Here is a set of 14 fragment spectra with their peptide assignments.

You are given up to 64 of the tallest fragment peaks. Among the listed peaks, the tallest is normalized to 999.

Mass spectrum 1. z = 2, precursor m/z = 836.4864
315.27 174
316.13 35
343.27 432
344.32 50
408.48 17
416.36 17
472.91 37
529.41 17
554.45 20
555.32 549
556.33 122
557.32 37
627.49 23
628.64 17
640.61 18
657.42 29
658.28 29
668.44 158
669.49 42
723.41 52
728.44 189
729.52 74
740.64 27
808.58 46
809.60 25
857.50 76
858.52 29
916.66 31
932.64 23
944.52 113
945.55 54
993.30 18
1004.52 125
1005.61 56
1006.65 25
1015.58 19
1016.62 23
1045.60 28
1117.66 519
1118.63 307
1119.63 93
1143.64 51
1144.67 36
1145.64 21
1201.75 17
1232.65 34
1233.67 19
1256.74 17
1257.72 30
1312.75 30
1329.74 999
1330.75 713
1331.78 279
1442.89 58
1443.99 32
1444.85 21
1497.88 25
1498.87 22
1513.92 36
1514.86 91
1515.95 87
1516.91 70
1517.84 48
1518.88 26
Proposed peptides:
* (+229.16)-LPDIFEAQIAGLR (99%)
Mass error: +1.4 ppm
Intensity explained: 77%
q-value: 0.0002
Neutral mass: 1670.958 Da
Explained peaks: 315.27 a1; 343.27 b1; 416.36 y4; 529.41 y5; 555.32 b3; 556.33 b3+i; 657.42 y6; 668.44 b4; 669.49 b4+i; 728.44 y7; 729.52 y7+i; 857.50 y8; 858.52 y8+i; 944.52 b6; 945.55 b6+i; 1004.52 y9; 1005.61 y9+i; 1015.58 b7; 1117.66 y10; 1118.63 y10+i; 1143.64 b8; 1144.67 b8+i; 1232.65 y11; 1233.67 y11+i; 1256.74 b9; 1312.75 y12-17; 1329.74 y12; 1330.75 y12+i; 1497.88 b12; 1498.87 b12+i

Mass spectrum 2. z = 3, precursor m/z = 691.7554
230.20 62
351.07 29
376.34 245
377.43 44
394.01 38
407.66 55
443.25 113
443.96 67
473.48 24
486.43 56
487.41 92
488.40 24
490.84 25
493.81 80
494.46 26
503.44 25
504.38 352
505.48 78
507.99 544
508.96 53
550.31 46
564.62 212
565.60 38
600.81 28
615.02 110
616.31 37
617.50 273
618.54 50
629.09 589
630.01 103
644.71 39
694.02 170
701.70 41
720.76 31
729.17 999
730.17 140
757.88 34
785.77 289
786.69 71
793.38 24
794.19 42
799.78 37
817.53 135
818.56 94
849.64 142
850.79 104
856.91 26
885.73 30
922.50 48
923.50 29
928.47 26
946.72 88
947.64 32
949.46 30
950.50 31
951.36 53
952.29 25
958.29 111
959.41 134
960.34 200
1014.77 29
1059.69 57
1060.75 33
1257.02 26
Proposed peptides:
* (+229.16)-NK(+229.16)LAELEEALQK(+229.16) (99%)
Mass error: -0.3 ppm
Intensity explained: 65%
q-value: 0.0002
Neutral mass: 2072.244 Da
Explained peaks: 376.34 y1; 377.43 y1+i; 443.25 b4^2; 486.43 y2-18; 487.41 y2-17; 488.40 y2-17+i; 504.38 y2; 505.48 y2+i; 507.99 b5^2; 564.62 b6^2; 617.50 y3; 618.54 y3+i; 629.09 b7^2; 729.17 b9^2; 785.77 b10^2; 817.53 y5; 849.64 b11^2; 885.73 b4; 946.72 y6; 947.64 y6+i; 1014.77 b5; 1059.69 y7; 1060.75 y7+i

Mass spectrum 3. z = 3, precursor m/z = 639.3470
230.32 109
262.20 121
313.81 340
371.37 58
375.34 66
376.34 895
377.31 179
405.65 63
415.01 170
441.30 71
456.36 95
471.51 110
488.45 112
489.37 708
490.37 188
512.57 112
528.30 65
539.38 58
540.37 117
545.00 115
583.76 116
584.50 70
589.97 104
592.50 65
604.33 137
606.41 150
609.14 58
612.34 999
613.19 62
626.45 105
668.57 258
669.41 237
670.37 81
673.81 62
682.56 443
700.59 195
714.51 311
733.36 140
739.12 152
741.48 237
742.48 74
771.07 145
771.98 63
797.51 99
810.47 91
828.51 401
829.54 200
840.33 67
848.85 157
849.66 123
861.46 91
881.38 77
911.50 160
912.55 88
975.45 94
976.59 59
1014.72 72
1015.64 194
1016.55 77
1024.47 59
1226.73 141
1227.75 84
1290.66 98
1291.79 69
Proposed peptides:
* (+229.16)-M(+15.99)QVEQNLSDHIK(+229.16) (99%)
Mass error: -2.5 ppm
Intensity explained: 48%
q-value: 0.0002
Neutral mass: 1915.019 Da
Explained peaks: 313.81 y3^2; 371.37 y4^2; 376.34 y1; 415.01 y5^2; 471.51 y6^2 or y10^3; 488.45 b6^2; 489.37 y2; 490.37 y2+i; 528.30 y7^2; 545.00 b7^2; 592.50 y8^2; 604.33 b3; 626.45 y3; 714.51 b10^2; 733.36 b4; 741.48 y4; 742.48 y4+i; 771.07 b11^2; 810.47 y5-18; 828.51 y5; 829.54 y5+i; 861.46 b5; 975.45 b6; 976.59 b6+i; 1290.66 b9; 1291.79 b9+i

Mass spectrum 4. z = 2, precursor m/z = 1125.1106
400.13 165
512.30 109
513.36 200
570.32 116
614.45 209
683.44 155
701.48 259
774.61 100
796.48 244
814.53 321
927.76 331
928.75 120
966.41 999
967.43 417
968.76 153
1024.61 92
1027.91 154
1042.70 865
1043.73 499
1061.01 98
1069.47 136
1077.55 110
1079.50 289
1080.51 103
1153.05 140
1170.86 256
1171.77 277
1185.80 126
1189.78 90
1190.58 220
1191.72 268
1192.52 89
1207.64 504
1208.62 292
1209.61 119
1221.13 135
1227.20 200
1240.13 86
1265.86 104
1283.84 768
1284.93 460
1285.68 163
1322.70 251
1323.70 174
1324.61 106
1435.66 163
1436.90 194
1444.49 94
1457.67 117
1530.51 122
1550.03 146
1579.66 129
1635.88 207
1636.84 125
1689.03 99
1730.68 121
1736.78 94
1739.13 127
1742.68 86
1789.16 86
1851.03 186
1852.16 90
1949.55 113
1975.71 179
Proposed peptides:
* (+229.16)-AVITSLLDQIPEMFADTR (99%)
Mass error: +4.0 ppm
Intensity explained: 64%
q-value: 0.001
Neutral mass: 2248.207 Da
Explained peaks: 513.36 b3; 614.45 b4; 683.44 b5-18; 701.48 b5; 796.48 b6-18; 814.53 b6; 927.76 b7; 928.75 b7+i; 966.41 y8; 967.43 y8+i; 1024.61 b8-18; 1042.70 b8; 1043.73 b8+i; 1079.50 y9; 1080.51 y9+i; 1170.86 b9; 1190.58 y10-17; 1207.64 y10; 1208.62 y10+i; 1265.86 b10-18; 1283.84 b10; 1284.93 b10+i; 1322.70 y11; 1323.70 y11+i; 1435.66 y12; 1635.88 y14; 1636.84 y14+i; 1736.78 y15

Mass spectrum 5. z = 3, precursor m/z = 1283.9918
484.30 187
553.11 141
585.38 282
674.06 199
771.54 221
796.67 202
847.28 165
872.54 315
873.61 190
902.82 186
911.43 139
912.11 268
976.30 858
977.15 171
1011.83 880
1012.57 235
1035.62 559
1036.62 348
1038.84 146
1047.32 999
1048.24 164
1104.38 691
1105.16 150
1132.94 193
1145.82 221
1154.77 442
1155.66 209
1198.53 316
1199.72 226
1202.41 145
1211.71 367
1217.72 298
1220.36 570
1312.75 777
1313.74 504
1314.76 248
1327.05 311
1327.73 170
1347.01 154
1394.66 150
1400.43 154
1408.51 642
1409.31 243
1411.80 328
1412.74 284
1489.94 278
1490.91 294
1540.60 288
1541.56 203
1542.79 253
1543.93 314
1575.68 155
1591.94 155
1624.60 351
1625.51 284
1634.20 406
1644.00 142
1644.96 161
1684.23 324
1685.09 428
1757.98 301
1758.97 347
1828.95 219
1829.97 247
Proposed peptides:
* (+229.16)-GK(+229.16)NQAFIEMNTEEAANTMVNYYTSVTPVLR (99%)
Mass error: +1.4 ppm
Intensity explained: 70%
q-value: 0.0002
Neutral mass: 3848.954 Da
Explained peaks: 484.30 y4; 553.11 b6^2; 585.38 y5; 674.06 b8^2; 771.54 y7; 796.67 b10^2; 847.28 b11^2; 872.54 y8; 873.61 y8+i; 911.43 b12^2; 976.30 b13^2; 1011.83 b14^2; 1035.62 y9; 1036.62 y9+i; 1047.32 b15^2; 1104.38 b16^2; 1145.82 b17-18^2; 1154.77 b17^2; 1198.53 y10; 1217.72 b7; 1220.36 b18^2; 1312.75 y11; 1313.74 y11+i; 1327.05 b20^2; 1394.66 y12-17; 1408.51 b21^2; 1411.80 y12; 1412.74 y12+i; 1489.94 b22^2; 1540.60 b23^2; 1542.79 y13; 1591.94 b10; 1644.00 y14; 1644.96 y14+i; 1684.23 b26^2; 1757.98 y15; 1758.97 y15+i; 1828.95 y16; 1829.97 y16+i

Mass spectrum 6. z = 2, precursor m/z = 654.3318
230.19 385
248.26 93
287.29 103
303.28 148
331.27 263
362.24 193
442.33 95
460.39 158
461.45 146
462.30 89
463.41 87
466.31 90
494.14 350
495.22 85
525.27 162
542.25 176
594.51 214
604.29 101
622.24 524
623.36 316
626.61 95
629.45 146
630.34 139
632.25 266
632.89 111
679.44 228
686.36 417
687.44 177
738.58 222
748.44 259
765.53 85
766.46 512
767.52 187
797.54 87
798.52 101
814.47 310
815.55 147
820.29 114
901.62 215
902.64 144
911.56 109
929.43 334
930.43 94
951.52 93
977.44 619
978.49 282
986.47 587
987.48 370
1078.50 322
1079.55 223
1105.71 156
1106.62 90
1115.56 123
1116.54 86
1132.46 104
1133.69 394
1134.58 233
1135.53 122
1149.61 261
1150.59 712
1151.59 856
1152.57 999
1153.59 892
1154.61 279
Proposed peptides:
* (+229.16)-TYQGSYGFR (99%)
Mass error: -1.4 ppm
Intensity explained: 49%
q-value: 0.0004
Neutral mass: 1306.649 Da
Explained peaks: 303.28 a1; 331.27 b1; 362.24 y3-17; 466.31 a2; 494.14 b2; 495.22 b2+i; 525.27 y4-17; 542.25 y4; 594.51 a3; 604.29 b3-18; 622.24 b3; 629.45 y5; 679.44 b4; 686.36 y6; 687.44 y6+i; 748.44 b5-18; 766.46 b5; 767.52 b5+i; 814.47 y7; 815.55 y7+i; 911.56 b6-18; 929.43 b6; 930.43 b6+i; 977.44 y8; 978.49 y8+i; 986.47 b7; 987.48 b7+i; 1115.56 b8-18; 1133.69 b8; 1134.58 b8+i

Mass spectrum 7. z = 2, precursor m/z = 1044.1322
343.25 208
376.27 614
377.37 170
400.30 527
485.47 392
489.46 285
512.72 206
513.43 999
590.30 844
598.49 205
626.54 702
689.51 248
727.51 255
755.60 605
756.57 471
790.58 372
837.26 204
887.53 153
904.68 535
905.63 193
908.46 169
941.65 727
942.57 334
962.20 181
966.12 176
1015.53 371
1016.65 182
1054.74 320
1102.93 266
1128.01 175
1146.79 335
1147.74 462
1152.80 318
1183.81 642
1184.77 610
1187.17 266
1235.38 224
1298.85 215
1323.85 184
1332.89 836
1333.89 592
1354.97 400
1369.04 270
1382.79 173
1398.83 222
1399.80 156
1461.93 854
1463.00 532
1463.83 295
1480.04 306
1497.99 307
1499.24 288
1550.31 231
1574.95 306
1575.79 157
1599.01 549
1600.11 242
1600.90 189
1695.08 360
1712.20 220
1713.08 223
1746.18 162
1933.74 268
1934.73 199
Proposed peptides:
* (+229.16)-LGLIEWLENTVTLK(+229.16) (99%)
Mass error: +2.6 ppm
Intensity explained: 67%
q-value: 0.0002
Neutral mass: 2086.250 Da
Explained peaks: 343.25 b1; 376.27 y1; 377.37 y1+i; 400.30 b2; 485.47 a3; 489.46 y2; 513.43 b3; 590.30 y3; 598.49 a4; 626.54 b4; 689.51 y4; 727.51 a5; 755.60 b5; 790.58 y5; 887.53 y6-17; 904.68 y6; 905.63 y6+i; 941.65 b6; 942.57 b6+i; 1054.74 b7; 1146.79 y8; 1183.81 b8; 1332.89 y9; 1333.89 y9+i; 1398.83 b10; 1399.80 b10+i; 1461.93 y10; 1463.00 y10+i; 1497.99 b11; 1574.95 y11; 1575.79 y11+i; 1599.01 b12; 1600.11 b12+i; 1695.08 b13-17; 1712.20 b13; 1713.08 b13+i

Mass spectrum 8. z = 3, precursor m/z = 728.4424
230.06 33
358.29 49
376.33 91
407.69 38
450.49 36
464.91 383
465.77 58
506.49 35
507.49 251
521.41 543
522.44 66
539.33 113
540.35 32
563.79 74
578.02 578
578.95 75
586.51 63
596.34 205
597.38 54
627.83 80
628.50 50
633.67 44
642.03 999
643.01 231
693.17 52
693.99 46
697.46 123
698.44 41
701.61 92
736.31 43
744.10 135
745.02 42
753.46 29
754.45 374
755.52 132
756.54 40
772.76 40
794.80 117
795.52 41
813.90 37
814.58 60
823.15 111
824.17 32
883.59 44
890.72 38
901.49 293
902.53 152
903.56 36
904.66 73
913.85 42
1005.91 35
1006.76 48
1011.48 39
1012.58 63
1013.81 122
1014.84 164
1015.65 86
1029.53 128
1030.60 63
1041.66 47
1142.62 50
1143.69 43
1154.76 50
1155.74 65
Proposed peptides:
* (+229.16)-QK(+229.16)VNIIQFGTGYK(+229.16) (99%)
Mass error: -1.3 ppm
Intensity explained: 66%
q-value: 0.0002
Neutral mass: 2182.305 Da
Explained peaks: 376.33 y1; 464.91 b4^2; 521.41 b5^2 or y2-18; 539.33 y2; 540.35 y2+i; 578.02 b6^2; 596.34 y3; 597.38 y3+i; 628.50 y9^2; 642.03 b7^2; 697.46 y4 or b2-18; 744.10 b9^2; 754.45 y5; 755.52 y5+i; 794.80 b10^2; 814.58 b3; 823.15 b11^2; 901.49 y6; 902.53 y6+i; 1029.53 y7; 1030.60 y7+i; 1041.66 b5; 1142.62 y8; 1143.69 y8+i; 1154.76 b6

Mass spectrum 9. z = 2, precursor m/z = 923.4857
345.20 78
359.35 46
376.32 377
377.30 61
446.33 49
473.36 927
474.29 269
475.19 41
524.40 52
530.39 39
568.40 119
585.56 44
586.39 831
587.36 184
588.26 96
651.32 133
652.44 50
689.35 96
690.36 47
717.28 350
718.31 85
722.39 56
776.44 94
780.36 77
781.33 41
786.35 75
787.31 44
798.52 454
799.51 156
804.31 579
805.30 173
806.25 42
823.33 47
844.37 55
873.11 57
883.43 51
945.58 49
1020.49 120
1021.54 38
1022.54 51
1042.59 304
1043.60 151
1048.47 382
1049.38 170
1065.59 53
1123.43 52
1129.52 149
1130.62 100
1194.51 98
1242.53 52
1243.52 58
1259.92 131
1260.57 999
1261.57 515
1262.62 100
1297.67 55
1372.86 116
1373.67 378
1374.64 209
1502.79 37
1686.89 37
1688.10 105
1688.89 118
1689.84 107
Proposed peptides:
* (+229.16)-DENESPFPDIPK(+229.16) (99%)
Mass error: +0.4 ppm
Intensity explained: 84%
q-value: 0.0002
Neutral mass: 1844.957 Da
Explained peaks: 345.20 b1; 359.35 y1-17; 376.32 y1; 377.30 y1+i; 446.33 a2; 473.36 y2; 474.29 b2; 475.19 b2+i; 568.40 y3-18; 586.39 y3; 587.36 y3+i; 588.26 b3; 689.35 a4; 717.28 b4; 718.31 b4+i; 776.44 a5; 786.35 b5-18; 798.52 y5; 799.51 y5+i; 804.31 b5; 805.30 b5+i; 883.43 b6-18; 945.58 y6; 1020.49 a7; 1042.59 y7; 1043.60 y7+i; 1048.47 b7; 1049.38 b7+i; 1129.52 y8; 1130.62 y8+i; 1242.53 b9-18; 1243.52 b9-17; 1260.57 b9; 1261.57 b9+i; 1372.86 y10; 1373.67 b10; 1374.64 b10+i

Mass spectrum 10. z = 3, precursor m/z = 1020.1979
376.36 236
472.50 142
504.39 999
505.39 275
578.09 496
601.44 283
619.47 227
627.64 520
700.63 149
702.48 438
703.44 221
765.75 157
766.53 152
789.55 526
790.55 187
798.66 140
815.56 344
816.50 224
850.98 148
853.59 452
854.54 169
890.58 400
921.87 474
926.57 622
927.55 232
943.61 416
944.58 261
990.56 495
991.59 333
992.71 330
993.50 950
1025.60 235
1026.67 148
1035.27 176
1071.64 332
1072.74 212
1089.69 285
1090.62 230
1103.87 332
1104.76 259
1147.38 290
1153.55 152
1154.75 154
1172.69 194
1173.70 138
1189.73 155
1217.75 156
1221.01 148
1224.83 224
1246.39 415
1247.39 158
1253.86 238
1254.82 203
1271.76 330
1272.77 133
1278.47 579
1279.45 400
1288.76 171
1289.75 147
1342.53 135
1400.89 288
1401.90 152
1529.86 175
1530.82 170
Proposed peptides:
* (+229.16)-ELETLQQTVEELQAQVHSM(+15.99)DGAK(+229.16) (99%)
Mass error: +0.8 ppm
Intensity explained: 66%
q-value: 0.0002
Neutral mass: 3057.572 Da
Explained peaks: 376.36 y1; 472.50 b2 or b6^2; 504.39 y3; 505.39 y3+i; 601.44 b3; 619.47 y4; 702.48 b4; 703.44 b4+i; 765.75 y12^2 or b11^2; 815.56 b5; 816.50 b5+i; 853.59 y6; 854.54 y6+i; 921.87 b14^2; 926.57 b6-17; 927.55 b6-17+i; 943.61 b6; 944.58 b6+i; 990.56 y7; 991.59 y7+i; 1035.27 b16^2; 1071.64 b7; 1072.74 b7+i; 1089.69 y8; 1090.62 y8+i; 1103.87 b17^2; 1147.38 b18^2; 1154.75 b8-18; 1172.69 b8; 1173.70 b8+i; 1217.75 y9; 1221.01 b19^2 or y20-18^2; 1253.86 b9-18; 1254.82 b9-18+i; 1271.76 b9; 1272.77 b9+i; 1278.47 b20^2; 1288.76 y10; 1289.75 y10+i; 1342.53 b22^2; 1400.89 b10; 1401.90 b10+i; 1529.86 y12 or b11

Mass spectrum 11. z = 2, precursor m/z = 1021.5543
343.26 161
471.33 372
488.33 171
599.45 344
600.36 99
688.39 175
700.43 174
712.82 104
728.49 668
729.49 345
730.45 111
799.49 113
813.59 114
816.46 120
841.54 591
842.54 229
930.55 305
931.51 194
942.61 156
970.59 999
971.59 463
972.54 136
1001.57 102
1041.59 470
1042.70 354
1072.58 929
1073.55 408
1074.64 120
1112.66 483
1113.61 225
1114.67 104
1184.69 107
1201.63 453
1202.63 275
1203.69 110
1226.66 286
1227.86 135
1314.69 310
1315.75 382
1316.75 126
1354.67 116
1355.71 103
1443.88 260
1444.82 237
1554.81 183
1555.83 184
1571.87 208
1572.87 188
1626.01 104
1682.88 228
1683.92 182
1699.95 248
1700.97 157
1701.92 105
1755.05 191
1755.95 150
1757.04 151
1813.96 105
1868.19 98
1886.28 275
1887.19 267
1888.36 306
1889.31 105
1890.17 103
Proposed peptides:
* (+229.16)-LQQELEAANQSLAELR (99%)
Mass error: -3.2 ppm
Intensity explained: 82%
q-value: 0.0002
Neutral mass: 2041.094 Da
Explained peaks: 343.26 b1; 471.33 b2; 488.33 y4; 599.45 b3; 600.36 b3+i; 688.39 y6; 700.43 a4; 728.49 b4; 729.49 b4+i; 799.49 y7-17; 813.59 a5; 816.46 y7; 841.54 b5; 842.54 b5+i; 930.55 y8; 931.51 y8+i; 942.61 a6; 970.59 b6; 971.59 b6+i; 1001.57 y9; 1041.59 b7; 1042.70 b7+i; 1072.58 y10; 1073.55 y10+i; 1112.66 b8; 1113.61 b8+i; 1184.69 y11-17; 1201.63 y11; 1202.63 y11+i; 1226.66 b9; 1227.86 b9+i; 1314.69 y12; 1354.67 b10; 1355.71 b10+i; 1443.88 y13; 1444.82 y13+i; 1554.81 b12 or y14-17; 1571.87 y14; 1572.87 y14+i; 1626.01 b13; 1682.88 y15-17; 1683.92 y15-17+i; 1699.95 y15; 1700.97 y15+i; 1755.05 b14; 1755.95 b14+i

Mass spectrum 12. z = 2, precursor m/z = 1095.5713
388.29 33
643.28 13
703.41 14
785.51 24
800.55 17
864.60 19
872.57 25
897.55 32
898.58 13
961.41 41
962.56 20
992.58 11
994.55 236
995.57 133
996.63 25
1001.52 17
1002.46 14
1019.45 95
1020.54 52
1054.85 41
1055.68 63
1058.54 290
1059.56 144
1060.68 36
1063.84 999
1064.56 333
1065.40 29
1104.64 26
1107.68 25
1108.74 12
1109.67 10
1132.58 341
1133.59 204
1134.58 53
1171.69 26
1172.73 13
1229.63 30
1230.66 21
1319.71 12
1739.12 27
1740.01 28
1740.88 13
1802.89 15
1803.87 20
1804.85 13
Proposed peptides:
* (+229.16)-SAPWNSFLPPPPPM(+15.99)PGPR (85%)
Mass error: -0.6 ppm
Intensity explained: 38%
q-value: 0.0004
Neutral mass: 2189.128 Da
Explained peaks: 388.29 b2; 785.51 b5; 872.57 b6; 961.41 y9; 962.56 y9+i; 1001.52 b7-18; 1019.45 b7; 1020.54 b7+i; 1058.54 y10; 1059.56 y10+i; 1104.64 a8; 1132.58 b8; 1133.59 b8+i; 1171.69 y11; 1172.73 y11+i; 1229.63 b9; 1230.66 b9+i

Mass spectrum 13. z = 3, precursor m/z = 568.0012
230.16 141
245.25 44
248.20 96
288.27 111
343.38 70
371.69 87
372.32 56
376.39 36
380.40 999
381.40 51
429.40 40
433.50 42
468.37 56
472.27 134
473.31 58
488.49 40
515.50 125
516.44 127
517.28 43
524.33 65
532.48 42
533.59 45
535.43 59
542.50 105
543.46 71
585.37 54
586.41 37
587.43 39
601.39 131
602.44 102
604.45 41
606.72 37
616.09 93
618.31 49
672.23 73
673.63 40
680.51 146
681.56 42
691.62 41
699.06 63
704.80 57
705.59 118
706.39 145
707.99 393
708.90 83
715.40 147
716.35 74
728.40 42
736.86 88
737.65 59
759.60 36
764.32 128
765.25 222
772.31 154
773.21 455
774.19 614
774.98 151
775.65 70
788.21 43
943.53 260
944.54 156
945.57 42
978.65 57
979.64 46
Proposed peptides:
* (+229.16)-LEENIDNIK(+229.16)R (99%)
Mass error: -0.5 ppm
Intensity explained: 34%
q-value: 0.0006
Neutral mass: 1700.982 Da
Explained peaks: 343.38 b1; 380.40 y4^2; 472.27 b2 or b6^2; 532.48 y2; 542.50 y7-18^2; 601.39 b3; 616.09 y8^2; 680.51 y9^2; 715.40 b4; 716.35 b4+i; 759.60 y4; 764.32 b9^2; 943.53 b6; 944.54 b6+i

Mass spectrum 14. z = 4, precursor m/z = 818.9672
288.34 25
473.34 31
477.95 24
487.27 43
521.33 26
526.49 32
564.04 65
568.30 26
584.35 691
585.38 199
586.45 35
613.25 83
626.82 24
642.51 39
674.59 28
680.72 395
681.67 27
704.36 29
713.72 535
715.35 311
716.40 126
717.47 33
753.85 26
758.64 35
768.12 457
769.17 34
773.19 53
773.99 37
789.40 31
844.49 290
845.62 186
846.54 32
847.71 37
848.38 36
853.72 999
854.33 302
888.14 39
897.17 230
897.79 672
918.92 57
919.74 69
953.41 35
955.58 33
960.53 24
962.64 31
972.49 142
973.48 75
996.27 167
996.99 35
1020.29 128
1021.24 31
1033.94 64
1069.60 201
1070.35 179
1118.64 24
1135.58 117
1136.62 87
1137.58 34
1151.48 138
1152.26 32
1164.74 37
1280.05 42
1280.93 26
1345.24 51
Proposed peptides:
* (+229.16)-K(+229.16)PK(+229.16)PNPNLLFSDVYQEMPAQLR (99%)
Mass error: +1.1 ppm
Intensity explained: 67%
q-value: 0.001
Neutral mass: 3271.840 Da
Explained peaks: 288.34 y2; 487.27 y4; 521.33 b3^2; 568.30 y9^2; 584.35 y5; 585.38 y5+i; 680.72 b12^3; 713.72 b13^3; 715.35 y6; 716.40 y6+i; 768.12 b14^3; 844.49 y7; 853.72 b16^3; 897.17 b17^3 or y15-17^2; 972.49 y8; 973.48 y8+i; 996.27 b20^3; 1020.29 b12^2; 1069.60 b13^2; 1135.58 y9; 1136.62 y9+i; 1151.48 b14^2; 1345.24 b17^2

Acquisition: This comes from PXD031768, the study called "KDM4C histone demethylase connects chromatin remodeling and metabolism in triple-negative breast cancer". Material from Homo sapiens was analysed. KDM4C chromatin immunoprecipitation on magnetic beads, on-bead trypsin digestion, C18 cleanup, TMT-10plex labelling, high-pH reversed-phase fractionation, Dionex Ultimate 3000 UHPLC with LTQ Orbitrap Velos. The sample: extract: KDM4C chromatin immunoprecipitation (RIME). Digestion was done with trypsin. Instrument: LTQ Orbitrap Velos, CID. MS2 resolution: low (0.5 m/z tolerance).